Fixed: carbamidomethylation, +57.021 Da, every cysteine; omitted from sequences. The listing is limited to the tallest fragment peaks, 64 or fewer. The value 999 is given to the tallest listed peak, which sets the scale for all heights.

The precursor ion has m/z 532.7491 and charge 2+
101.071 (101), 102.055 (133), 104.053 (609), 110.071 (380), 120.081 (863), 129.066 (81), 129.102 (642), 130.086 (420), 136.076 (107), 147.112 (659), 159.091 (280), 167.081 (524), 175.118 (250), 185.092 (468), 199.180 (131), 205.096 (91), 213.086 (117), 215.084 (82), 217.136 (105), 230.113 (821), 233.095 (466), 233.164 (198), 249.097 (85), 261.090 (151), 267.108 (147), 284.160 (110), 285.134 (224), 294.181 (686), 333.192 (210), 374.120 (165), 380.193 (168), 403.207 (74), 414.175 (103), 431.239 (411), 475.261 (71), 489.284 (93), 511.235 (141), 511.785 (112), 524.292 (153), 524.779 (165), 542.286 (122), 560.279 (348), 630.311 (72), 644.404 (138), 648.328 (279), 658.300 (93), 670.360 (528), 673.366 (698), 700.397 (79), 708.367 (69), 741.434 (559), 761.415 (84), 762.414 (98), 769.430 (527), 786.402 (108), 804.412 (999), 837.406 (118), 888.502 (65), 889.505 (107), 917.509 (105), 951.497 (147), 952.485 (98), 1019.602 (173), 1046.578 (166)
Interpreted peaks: y1 147.112, y2 294.181, y3 431.239, y4 560.279, y5 673.366, y6 804.412, b2 261.090, y1-H2O 129.102, y1-NH3 130.086, y6-H2O 786.402, b3-H2O 374.120, a1 102.055, a2 233.095, int(EH-H2O) 249.097, int(EH) 267.108, int(HF) 285.134, int(LEH) 380.193, int(EHF) 414.175, int(MLEH) 511.235, imm. M 104.053, imm. H 110.071, imm. F 120.081
Top hit: EMMLEHFK (0.99)
Elemental formula: C47H73N11O13S2 | Monoisotopic mass: 1063.4831 Da | Bond coverage: 6 of 7 | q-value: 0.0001 | Protein: DnaJ homolog subfamily C member 13 (DNAJC13, O75165) | Taxon: Homo sapiens | Residues the ladder does not order: E1-M2

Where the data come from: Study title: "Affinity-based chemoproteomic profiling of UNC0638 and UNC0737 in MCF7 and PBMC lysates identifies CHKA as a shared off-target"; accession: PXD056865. Sample: Homo sapiens. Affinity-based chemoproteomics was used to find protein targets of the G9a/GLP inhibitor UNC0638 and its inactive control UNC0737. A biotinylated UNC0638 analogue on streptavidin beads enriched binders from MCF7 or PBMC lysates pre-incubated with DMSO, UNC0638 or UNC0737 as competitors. The protease here was trypsin. What were the spectra measured on? Q Exactive. Note that fragments of known charge are reported as if singly charged.